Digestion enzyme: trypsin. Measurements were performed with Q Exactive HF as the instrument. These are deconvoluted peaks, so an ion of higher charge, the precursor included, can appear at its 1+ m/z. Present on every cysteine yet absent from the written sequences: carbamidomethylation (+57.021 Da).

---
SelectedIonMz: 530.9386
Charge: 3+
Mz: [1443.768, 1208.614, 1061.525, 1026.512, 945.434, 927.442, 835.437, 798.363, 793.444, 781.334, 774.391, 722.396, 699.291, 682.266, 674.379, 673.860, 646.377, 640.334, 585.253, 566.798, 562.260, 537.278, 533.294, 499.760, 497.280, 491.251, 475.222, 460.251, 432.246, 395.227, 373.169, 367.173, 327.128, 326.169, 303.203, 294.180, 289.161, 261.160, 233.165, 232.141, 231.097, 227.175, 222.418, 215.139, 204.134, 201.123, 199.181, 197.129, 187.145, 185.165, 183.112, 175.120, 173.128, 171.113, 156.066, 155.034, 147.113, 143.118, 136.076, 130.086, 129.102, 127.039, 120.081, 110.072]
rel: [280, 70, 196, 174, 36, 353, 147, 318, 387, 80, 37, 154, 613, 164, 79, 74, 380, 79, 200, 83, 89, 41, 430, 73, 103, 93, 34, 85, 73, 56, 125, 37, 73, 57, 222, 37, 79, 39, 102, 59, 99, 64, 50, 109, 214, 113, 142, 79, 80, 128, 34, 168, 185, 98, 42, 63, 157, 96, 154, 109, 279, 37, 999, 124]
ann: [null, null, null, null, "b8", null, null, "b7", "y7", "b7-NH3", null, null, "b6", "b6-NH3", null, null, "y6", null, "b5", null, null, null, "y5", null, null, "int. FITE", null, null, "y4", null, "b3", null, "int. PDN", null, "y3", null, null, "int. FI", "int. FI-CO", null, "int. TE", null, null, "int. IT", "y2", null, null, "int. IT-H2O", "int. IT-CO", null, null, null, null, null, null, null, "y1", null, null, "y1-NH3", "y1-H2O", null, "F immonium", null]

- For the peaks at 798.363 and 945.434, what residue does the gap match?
  Observed 147.071, residue mass 147.068, matched to phenylalanine (F).

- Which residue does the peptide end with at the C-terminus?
  Residue: lysine (K).

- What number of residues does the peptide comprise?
  14 residues long.

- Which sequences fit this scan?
  * KEDPDNVFITEVGK (prob. 0.99)

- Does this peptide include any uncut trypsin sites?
  The peptide has 1, after K1.

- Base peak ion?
  m/z 120.081 corresponds to F immonium, i.e. the immonium ion of phenylalanine.